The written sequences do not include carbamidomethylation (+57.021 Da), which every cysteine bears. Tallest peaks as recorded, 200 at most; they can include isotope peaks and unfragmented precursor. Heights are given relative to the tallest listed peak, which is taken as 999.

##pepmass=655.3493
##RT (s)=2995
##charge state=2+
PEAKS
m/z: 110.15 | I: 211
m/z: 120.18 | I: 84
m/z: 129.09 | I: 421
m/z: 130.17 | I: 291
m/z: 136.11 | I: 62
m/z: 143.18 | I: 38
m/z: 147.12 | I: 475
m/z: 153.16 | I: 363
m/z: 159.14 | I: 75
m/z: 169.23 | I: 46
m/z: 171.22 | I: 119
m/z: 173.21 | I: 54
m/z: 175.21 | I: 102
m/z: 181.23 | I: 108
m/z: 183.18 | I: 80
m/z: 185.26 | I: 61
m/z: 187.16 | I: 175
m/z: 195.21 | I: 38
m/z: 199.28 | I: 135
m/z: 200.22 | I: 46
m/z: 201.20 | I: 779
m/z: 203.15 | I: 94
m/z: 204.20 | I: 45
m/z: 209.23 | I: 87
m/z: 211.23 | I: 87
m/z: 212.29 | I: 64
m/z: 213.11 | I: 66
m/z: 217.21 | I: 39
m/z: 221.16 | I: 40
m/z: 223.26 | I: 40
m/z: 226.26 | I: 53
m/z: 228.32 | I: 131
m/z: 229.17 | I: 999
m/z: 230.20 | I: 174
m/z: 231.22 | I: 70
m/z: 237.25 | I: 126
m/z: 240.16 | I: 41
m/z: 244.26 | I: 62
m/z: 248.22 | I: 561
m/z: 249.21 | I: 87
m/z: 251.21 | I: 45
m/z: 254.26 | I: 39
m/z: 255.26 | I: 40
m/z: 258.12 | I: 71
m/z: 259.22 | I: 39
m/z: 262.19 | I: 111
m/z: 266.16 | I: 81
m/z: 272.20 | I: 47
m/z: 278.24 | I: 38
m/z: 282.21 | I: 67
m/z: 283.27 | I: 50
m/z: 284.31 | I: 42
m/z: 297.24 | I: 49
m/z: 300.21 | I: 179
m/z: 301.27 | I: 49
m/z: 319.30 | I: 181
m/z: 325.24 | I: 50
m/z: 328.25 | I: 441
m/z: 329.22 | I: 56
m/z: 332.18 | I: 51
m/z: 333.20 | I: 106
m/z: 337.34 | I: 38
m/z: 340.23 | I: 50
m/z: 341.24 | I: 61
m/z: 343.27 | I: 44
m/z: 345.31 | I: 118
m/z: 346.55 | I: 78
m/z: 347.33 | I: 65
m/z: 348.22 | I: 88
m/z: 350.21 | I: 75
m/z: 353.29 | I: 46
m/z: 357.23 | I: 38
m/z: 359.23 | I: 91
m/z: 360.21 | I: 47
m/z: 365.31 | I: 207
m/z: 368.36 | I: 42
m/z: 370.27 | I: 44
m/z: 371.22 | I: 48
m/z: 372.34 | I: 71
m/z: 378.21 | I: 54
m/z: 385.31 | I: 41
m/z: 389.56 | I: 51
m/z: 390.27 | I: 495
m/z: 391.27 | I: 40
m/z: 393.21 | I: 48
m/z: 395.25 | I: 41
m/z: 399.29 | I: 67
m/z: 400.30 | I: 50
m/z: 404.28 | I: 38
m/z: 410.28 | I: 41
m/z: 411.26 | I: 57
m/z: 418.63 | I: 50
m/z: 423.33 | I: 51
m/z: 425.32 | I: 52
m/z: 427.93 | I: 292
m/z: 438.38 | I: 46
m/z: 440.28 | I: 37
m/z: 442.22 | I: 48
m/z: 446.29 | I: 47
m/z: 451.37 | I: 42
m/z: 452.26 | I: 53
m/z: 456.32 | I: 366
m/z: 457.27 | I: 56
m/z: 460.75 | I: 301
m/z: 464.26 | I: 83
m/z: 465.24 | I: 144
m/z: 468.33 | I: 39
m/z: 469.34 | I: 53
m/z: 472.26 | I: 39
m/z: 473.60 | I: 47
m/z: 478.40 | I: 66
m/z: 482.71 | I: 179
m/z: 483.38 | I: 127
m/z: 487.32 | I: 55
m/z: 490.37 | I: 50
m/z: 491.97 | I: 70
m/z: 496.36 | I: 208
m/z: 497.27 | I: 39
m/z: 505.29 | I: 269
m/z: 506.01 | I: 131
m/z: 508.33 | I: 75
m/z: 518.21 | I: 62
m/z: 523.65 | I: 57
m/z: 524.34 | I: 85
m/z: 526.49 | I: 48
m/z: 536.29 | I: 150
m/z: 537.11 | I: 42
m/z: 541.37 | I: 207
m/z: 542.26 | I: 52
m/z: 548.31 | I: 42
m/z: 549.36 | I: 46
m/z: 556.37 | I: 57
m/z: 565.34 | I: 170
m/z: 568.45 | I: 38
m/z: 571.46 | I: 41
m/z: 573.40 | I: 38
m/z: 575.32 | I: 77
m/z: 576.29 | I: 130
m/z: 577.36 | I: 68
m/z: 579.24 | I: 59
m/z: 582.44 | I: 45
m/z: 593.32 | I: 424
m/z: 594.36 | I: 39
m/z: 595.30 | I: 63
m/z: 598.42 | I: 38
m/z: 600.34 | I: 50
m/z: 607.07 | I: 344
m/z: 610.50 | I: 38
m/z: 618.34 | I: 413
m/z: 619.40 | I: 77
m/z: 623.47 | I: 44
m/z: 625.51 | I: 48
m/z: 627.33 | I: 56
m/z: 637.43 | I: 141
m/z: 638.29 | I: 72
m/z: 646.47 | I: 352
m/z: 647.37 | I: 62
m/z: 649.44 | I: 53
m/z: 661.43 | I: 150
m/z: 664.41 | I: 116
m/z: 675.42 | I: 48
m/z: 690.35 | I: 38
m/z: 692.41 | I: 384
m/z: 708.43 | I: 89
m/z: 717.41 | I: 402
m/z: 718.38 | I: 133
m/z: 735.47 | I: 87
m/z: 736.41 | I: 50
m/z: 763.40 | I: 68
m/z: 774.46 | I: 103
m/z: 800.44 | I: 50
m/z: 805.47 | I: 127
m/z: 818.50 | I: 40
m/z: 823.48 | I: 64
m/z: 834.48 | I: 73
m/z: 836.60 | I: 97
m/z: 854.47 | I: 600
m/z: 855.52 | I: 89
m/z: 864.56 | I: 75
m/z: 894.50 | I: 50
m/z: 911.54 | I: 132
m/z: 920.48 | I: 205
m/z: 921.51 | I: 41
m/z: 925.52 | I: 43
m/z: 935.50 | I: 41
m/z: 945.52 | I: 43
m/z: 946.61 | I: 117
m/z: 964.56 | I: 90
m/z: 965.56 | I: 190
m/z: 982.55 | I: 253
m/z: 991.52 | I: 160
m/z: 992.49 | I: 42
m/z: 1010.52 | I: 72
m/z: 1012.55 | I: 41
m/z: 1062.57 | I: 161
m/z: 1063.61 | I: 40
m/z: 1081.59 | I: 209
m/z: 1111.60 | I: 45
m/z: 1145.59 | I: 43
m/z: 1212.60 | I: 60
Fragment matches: y1 at 147.12, y2 at 248.22, y3 at 319.30, y4 at 390.27, y5 at 505.29, y6 at 618.34, y7 at 717.41, y7(2+) at 359.23, y8 at 854.47, y8(2+) at 427.93, y9 at 982.55, y10 at 1081.59, y10(2+) at 541.37, y11(2+) at 607.07, b2 at 229.17, b3 at 328.25, b4 at 456.32, b5 at 593.32, b6 at 692.41, b7 at 805.47, b8 at 920.48, b8(2+) at 460.75, b9 at 991.52, b10 at 1062.57, y1-H2O at 129.09, y6-H2O at 600.34, y9-H2O at 964.56, y9-NH3 at 965.56, b5-H2O at 575.32, b5-NH3 at 576.29, b11-H2O at 1145.59, a2 at 201.20, a3 at 300.21, a5 at 565.34, a6 at 664.41, prec-H2O(2+) at 646.47, Imm-H at 110.15, y4 13C at 391.27, b4 13C at 457.27, b5 13C at 594.36, y6 13C at 619.40, y7 13C at 718.38, y8 13C at 855.52, b8 13C at 921.51, b9 13C at 992.49
Call: PMVQHVIDAATK
ID confidence: confident
Other possibilities: none found
Modifications: none
Formula: C57H96N16O17S
Calculated mass: 1308.6860 Da
Matched intensity: 52%
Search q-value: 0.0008
Neutral mass: 1308.684 Da

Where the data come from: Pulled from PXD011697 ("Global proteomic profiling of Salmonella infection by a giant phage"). The origin of the sample is Salmonella phage SPN3US. Recorded for this sample: material: cells; medium: M9CA medium with glucose. Peptides were generated by digestion with trypsin. Measured on Orbitrap Fusion Lumos. MS2 resolution: low (0.5 m/z tolerance).